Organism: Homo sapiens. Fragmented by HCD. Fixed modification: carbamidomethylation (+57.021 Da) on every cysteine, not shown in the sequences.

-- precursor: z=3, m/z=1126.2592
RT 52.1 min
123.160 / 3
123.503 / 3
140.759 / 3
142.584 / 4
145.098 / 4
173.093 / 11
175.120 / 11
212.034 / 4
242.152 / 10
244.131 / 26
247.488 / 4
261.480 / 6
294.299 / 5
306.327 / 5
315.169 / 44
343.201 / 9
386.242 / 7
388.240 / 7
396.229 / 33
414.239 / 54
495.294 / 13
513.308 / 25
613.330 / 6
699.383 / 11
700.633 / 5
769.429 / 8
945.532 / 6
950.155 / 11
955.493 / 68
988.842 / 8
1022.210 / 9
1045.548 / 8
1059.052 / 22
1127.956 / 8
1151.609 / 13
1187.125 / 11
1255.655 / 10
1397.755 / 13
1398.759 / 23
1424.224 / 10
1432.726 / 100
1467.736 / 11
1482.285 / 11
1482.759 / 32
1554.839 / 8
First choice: TAAAVVPEQHASVAGQHPLDWLLTDRGPFHR - 0.90
Modifications: none | Matched intensity: 60% | Protein match: BMP/retinoic acid-inducible neural-specific protein 2 (BRINP2, Q9C0B6) | Position in protein: 37-67 | Organism: Homo sapiens | Order not fixed by the main ion series: T1-A2, P7-Q9, S12-D20, W21-D25, G27-H30
Peak annotations: 145.098 (a2), 173.093 (b2), 175.120 (y1), 242.152 (int(AAV)), 244.131 (b3), 315.169 (b4), 386.242 (a5), 396.229 (b5-H2O), 414.239 (b5), 495.294 (b6-H2O), 513.308 (b6), 613.330 (y5), 699.383 (y11++), 769.429 (y6), 1151.609 (y20++), 1187.125 (y21++), 1255.655 (y22++), 1397.755 (y11), 1424.224 (y25-NH3++), 1432.726 (y25++)